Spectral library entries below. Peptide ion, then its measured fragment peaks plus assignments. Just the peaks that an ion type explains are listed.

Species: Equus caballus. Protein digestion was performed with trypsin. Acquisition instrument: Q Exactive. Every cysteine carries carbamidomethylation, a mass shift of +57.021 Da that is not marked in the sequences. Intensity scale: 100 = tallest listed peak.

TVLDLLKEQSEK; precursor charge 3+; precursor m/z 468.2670
130.087	11	y1-NH3
147.113	14	y1
173.129	100	a2
183.113	6	b2-H2O
201.123	27	b2
258.145	4	y2-H2O
296.197	3	b3-H2O
342.202	8	int(LDL)
363.186	6	y3
491.245	3	y4
602.276	5	y5-H2O
620.288	13	y5
748.385	16	y6
861.468	10	y7
Confidence: almost certain, 99%

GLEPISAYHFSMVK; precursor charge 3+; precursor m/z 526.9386
130.087	15	y1-NH3
136.076	16	imm(Y)
143.118	100	a2
147.113	15	y1
171.113	34	b2
183.113	4	int(IS-H2O)
183.149	38	int(PI-CO)
201.123	3	int(IS)
211.145	9	int(PI)
215.139	2	int(LE-CO)
219.080	2	int(SM)
243.134	2	int(LE)
246.181	5	y2
257.140	2	int(HF-CO)
273.135	2	int(YH-CO)
280.166	2	int(PIS-H2O)
285.135	3	int(HF)
298.176	3	int(PIS)
300.156	2	b3
301.129	4	int(YH)
372.167	5	int(AYH)
377.222	2	y3
448.198	2	int(YHF)
459.198	5	int(SAYH)
464.254	6	y4
611.322	8	y5
669.335	2	int(PISAYH)
748.384	5	y6
911.444	4	y7
982.481	2	y8
1069.515	9	y9
Confidence: almost certain, 99%